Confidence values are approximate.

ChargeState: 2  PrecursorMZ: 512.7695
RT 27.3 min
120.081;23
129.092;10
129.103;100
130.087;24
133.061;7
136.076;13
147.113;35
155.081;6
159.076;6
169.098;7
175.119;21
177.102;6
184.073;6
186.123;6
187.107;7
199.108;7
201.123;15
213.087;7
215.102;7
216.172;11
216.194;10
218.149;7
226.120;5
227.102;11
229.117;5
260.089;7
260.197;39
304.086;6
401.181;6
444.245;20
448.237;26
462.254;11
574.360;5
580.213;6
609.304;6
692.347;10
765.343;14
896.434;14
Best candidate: KGFTESDLK (99%)
Modified residues: none
Molecular formula: C45H73N11O16
Calculated monoisotopic mass: 1023.5237 Da
Error: +0.8 ppm
Explained intensity: 57%
Backbone bonds with an ion: 6 of 8
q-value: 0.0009
Interpreted peaks:
- y1-18, 129.10
- y2, 260.20
- y1, 147.11
- y1-17, 130.09
- F immonium, 120.08
- y4-18, 444.25
- b7, 765.34
- y8, 896.43
- y4, 462.25
- y6, 692.35
- b2-17, 169.10
- b2, 186.12

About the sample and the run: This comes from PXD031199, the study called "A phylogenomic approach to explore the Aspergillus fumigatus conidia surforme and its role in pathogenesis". Trypsin shaving of the conidial surface of four Aspergillus species (A. fumigatus, A. fischeri, A. oerlinghausenensis, A. lentulus) in resting and swollen (4 h germinated) conidia. The aim is to find surface proteins unique to A. fumigatus. Three biological replicates per species. Experimental condition: material: conidial surface peptides (trypsin shaving); medium: potato dextrose agar. The digesting enzyme was trypsin. Recorded on Q Exactive HF.